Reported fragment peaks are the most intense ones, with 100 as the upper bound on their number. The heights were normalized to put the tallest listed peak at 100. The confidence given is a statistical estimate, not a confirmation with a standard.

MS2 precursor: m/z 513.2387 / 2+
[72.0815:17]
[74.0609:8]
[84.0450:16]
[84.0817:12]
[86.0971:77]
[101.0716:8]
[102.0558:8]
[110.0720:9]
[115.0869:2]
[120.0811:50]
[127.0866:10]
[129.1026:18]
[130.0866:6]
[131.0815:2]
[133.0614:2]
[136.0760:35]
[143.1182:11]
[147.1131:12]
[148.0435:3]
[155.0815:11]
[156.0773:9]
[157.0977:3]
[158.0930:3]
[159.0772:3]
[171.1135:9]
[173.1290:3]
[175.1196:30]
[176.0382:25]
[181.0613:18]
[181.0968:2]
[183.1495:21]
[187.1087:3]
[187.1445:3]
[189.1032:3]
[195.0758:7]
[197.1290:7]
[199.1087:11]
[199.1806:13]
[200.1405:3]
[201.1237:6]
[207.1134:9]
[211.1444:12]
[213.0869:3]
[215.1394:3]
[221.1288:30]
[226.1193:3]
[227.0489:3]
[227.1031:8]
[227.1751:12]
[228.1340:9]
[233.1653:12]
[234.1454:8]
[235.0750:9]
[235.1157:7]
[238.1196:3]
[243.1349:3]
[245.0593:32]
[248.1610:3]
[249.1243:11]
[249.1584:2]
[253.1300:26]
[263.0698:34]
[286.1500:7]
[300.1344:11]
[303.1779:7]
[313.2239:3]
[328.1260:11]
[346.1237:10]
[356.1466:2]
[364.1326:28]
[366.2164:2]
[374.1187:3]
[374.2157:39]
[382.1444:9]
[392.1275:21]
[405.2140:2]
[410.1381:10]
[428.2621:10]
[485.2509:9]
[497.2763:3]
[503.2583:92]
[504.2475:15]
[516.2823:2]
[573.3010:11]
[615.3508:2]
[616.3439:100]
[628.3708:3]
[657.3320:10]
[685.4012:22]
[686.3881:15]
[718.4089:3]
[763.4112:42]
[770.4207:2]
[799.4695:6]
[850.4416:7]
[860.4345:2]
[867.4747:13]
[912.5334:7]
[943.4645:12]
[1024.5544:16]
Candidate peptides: {"(+27.99)-M(+15.99)SFIEAQR": 0.90}
Elemental formula: C43H68N12O15S | Error: -1.9 ppm | Intensity explained: 49% | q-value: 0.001 | Source protein: Protein YOP1 (SMACR_00728, A0A8S9A0F6) | Position in protein: 248-255
Labelled peaks:
y5	616.3439
y4	503.2583
imm(L/I)	86.0971
imm(F)	120.0811
y6	763.4112
y3	374.2157
b2	263.0698
b2-H2O	245.0593
y1	175.1196
b1	176.0382
b3-H2O	392.1275
imm(E-H2O)	84.0450
b3	410.1381
a2	235.0750
a3	382.1444
y4-H2O	485.2509
imm(Q)	101.0716
imm(E)	102.0558
y2-NH3	286.1500
y7	850.4416
y2	303.1779
a1	148.0435
internal IE	243.1349
y1-NH3	158.0930
internal IE-CO	215.1394

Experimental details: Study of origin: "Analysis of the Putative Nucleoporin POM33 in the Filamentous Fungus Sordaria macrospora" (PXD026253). The sample comes from Sordaria macrospora. Recorded for this sample: material: mycelium; medium: biomalt maize medium (BMM), liquid; time: 3 days growth; extract: anti-TagRFP-T pulldown, in-gel tryptic digest. The protease here was trypsin. Acquisition was done on Q Exactive HF. Peaks come from MaxQuant's processed lists, in which most multiply charged fragments are given as 1+.